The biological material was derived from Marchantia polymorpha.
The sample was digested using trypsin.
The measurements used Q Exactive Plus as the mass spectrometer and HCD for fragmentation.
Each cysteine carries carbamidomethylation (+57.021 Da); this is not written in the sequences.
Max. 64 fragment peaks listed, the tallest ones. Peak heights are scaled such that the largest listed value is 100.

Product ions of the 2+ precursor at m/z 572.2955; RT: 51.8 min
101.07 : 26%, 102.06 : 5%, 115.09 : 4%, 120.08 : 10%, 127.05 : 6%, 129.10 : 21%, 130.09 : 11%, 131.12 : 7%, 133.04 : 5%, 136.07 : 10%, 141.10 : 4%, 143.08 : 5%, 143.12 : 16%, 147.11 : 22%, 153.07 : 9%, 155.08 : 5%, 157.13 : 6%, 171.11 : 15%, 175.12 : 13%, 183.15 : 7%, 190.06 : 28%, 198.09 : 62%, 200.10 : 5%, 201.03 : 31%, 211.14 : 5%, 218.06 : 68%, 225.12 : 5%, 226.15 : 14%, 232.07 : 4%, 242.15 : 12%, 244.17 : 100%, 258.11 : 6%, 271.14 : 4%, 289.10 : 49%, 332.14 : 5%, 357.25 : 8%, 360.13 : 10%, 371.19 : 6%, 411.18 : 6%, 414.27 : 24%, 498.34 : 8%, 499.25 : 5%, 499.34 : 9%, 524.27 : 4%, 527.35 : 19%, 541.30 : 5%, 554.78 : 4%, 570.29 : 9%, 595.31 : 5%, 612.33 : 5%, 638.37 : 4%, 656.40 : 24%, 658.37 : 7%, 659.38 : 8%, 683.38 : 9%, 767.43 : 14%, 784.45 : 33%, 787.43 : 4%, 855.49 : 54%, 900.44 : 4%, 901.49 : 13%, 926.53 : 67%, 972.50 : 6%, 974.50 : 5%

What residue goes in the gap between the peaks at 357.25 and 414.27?
It works out to 57.02, which fits glycine (G) (residue mass 57.02).

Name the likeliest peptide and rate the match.
GCAAQELGLPK (99%)

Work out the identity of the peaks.
101.07 = Q immonium | 102.06 = E immonium | 115.09 = int(AA-CO) | 129.10 = y1-H2O | 130.09 = y1-NH3 | 133.04 = C(cam) immonium | 143.08 = int(AA) | 143.12 = int(LG-CO) | 147.11 = y1 | 171.11 = int(LG) | 183.15 = int(LP-CO) | 190.06 = a2 | 200.10 = int(AQ) | 211.14 = int(LP) | 218.06 = b2 | 226.15 = y2-H2O | 232.07 = int(CA) | 244.17 = y2 | 258.11 = int(QE) | 271.14 = int(AAQ) | 289.10 = b3 | 332.14 = a4 | 357.25 = y3 | 360.13 = b4 | 371.19 = int(QEL) | 414.27 = y4 | 527.35 = y5 | 656.40 = y6 | 767.43 = y7-NH3 | 784.45 = y7 | 855.49 = y8 | 926.53 = y9